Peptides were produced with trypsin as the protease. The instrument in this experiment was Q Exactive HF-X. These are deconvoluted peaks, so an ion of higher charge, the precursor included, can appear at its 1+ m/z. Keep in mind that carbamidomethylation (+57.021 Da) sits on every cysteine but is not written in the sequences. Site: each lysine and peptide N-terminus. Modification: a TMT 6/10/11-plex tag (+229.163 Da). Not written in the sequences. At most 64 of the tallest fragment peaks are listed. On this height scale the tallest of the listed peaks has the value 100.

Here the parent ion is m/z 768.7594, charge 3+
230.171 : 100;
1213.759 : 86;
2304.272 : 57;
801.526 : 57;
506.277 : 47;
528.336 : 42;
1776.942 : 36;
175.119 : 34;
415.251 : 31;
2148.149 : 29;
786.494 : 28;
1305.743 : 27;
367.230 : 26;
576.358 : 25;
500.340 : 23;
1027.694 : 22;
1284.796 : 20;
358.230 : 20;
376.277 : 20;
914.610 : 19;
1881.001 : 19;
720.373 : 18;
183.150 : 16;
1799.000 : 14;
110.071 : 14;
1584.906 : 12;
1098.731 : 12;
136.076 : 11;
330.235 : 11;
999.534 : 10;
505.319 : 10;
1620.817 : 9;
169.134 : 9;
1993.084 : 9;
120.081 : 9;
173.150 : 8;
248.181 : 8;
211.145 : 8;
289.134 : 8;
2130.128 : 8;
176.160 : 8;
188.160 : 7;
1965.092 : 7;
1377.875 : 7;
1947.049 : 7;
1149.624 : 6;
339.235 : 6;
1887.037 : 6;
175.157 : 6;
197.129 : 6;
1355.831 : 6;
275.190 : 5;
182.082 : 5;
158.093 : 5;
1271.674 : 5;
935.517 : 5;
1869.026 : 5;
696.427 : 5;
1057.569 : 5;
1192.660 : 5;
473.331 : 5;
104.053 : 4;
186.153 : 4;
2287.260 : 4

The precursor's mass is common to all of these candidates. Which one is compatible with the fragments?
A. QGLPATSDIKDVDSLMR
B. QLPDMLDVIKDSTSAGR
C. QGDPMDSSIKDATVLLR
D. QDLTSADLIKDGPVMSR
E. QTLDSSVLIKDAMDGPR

Choice A (QGLPATSDIKDVDSLMR). A count of matched b and y ions gives 14 for A, 4 for B, 5 for C, 4 for D and 4 for E.

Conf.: 99%
Marked peaks:
104.053,M immonium
158.093,y1-NH3
175.119,y1
230.171,whole tag
289.134,y2-NH3
330.235,a1
358.230,b1
415.251,b2
500.340,a3
506.277,y4
528.336,b3
696.427,b5
720.373,y6
999.534,b8
1192.660,y8
1305.743,y9
1584.906,b11
1776.942,y14
1799.000,b13
1947.049,y16
2304.272,parent